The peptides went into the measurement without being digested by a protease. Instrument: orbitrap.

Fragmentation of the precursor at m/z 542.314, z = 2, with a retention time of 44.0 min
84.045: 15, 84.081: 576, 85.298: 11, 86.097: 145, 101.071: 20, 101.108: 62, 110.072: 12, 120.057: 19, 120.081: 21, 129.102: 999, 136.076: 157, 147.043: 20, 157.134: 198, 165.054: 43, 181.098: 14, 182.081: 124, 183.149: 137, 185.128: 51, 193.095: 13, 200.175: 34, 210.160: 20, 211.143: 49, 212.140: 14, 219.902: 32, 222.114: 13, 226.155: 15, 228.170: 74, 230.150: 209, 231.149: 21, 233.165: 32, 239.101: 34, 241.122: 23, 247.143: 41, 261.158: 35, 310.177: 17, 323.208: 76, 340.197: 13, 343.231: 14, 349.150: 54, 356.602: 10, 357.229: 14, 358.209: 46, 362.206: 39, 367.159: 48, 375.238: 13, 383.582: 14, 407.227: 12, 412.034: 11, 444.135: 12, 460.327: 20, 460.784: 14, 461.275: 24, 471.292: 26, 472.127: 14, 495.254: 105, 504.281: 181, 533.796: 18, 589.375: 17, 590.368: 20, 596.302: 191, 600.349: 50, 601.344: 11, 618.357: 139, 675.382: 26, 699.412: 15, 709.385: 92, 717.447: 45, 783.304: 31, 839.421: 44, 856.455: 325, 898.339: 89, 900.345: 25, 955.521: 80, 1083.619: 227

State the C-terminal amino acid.
Tyrosine, symbol Y.

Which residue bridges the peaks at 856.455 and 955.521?
Spacing 99.066 -> valine (V), residue mass 99.068.

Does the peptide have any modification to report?
No, there is none to report.

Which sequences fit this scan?
#1 KVFITKQGY (confidence 99%)

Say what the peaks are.
immonium Q-NH3: 84.045
immonium K-NH3: 84.081
immonium L/I: 86.097
immonium Q: 101.071
a1+: 101.108
immonium F: 120.081
immonium Y: 136.076
y1+: 182.081
a2+: 200.175
b2-H2O+: 210.160
b2-NH3+: 211.143
b2+: 228.170
y2+: 239.101
internal ITK: 343.231
y3-H2O+: 349.150
b3-H2O+: 357.229
b3-NH3+: 358.209
internal FIT: 362.206
y3+: 367.159
b3+: 375.238
internal VFIT: 461.275
b4-NH3+: 471.292
y4+: 495.254
precursor-NH3++: 533.796
y5+: 596.302
y6+: 709.385
y7-NH3+: 839.421
y7+: 856.455
y8+: 955.521
precursor+: 1083.619

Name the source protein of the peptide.
Non-homologous end-joining factor 1 (NHEJ1, Q9H9Q4), residues 26 to 34.

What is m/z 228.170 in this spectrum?
The m/z 228.170 peak is b2+, meaning the first 2 residues (KV), charge 1+.

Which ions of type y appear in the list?
y1, y2, y3, y4, y5, y6, y7 and y8.